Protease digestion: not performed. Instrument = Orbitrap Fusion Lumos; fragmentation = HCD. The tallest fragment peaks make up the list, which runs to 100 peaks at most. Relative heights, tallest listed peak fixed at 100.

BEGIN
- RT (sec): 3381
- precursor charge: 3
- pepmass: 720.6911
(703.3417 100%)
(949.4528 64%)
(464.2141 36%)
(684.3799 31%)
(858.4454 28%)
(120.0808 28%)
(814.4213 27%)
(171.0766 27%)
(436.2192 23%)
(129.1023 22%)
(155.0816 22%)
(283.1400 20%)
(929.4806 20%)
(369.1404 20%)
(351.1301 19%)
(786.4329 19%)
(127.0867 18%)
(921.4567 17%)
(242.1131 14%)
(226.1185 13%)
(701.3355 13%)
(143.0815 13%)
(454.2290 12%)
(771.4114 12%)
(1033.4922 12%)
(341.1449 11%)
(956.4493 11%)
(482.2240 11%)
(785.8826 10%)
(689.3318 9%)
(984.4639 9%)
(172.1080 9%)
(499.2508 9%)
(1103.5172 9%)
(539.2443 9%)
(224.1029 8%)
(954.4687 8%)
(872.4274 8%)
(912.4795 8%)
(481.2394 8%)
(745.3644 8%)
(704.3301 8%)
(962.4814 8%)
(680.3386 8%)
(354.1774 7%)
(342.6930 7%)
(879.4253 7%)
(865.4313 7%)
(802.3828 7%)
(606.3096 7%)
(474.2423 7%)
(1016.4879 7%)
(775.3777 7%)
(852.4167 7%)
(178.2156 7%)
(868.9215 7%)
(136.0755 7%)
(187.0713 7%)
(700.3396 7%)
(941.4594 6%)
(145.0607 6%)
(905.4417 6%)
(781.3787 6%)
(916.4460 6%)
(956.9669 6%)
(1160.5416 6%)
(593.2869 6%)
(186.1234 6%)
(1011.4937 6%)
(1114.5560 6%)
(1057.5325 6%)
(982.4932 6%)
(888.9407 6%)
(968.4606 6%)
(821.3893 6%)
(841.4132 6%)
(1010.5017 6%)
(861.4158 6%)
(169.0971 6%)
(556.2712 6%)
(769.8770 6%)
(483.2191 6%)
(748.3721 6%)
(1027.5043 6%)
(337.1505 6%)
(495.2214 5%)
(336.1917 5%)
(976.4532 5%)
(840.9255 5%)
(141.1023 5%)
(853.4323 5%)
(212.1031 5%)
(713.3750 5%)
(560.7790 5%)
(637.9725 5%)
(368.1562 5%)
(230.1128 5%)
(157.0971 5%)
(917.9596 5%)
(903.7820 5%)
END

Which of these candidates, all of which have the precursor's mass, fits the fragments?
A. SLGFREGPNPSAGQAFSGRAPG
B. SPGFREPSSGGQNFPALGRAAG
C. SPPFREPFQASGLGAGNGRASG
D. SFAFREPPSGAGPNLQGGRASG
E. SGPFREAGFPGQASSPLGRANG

The peptide is SGPFREAGFPGQASSPLGRANG (E).

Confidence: high
Fragment assignments: imm F (120.08); b2 (145.06); b3-H2O (224.10); b3 (242.11); internal PGQ (283.14); y7(2+) (342.69); internal PGQA (354.18); y5 (474.24); y13(2+) (606.31); y7 (684.38); b7 (745.36); y8 (771.41); b8 (802.38); y9-NH3 (841.41); y9 (858.45); b18(2+) (872.43); a9 (921.46); y10 (929.48); b9 (949.45); y11 (1057.53); b11 (1103.52); y12 (1114.56)